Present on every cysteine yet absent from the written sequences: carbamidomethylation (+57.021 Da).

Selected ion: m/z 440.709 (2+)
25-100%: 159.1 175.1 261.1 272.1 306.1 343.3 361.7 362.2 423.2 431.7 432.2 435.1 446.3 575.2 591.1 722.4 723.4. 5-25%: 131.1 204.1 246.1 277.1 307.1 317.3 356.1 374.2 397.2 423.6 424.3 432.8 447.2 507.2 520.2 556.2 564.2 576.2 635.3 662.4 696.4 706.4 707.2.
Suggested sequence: SAFEEAAR (99%)
Chemical formula: C37H57N11O14 | Intensity explained: 60% | From protein: Activator of Hsp90 ATPase AHSA1-like N-terminal domain-containing protein (AB1Y20_004962, A0AB34J5Y1) | Position in protein: 16-23 | Organism: Prymnesium parvum | Observed mass: 879.403 Da
Ion assignments: a2 131.1; b2 159.1; y1 175.1; y2 246.1; b3 306.1; y3 317.3; y6 2+ 361.7; y7 2+ 397.2; p-H2O 2+ 431.7; b4 435.1; y4 446.3; y4 isotope 447.2; b5 564.2; y5 575.2; y5 isotope 576.2; b6 635.3; b7 706.4; y6 722.4; y6 isotope 723.4

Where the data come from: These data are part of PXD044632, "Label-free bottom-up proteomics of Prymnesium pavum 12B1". Species: Prymnesium parvum. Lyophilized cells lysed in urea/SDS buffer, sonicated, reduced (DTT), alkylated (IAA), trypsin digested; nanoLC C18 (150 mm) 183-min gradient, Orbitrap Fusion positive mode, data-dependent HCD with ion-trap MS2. Digestion: trypsin. Setup: Orbitrap Fusion, CID. Fragments were measured at unit resolution, so match them within 0.5 m/z.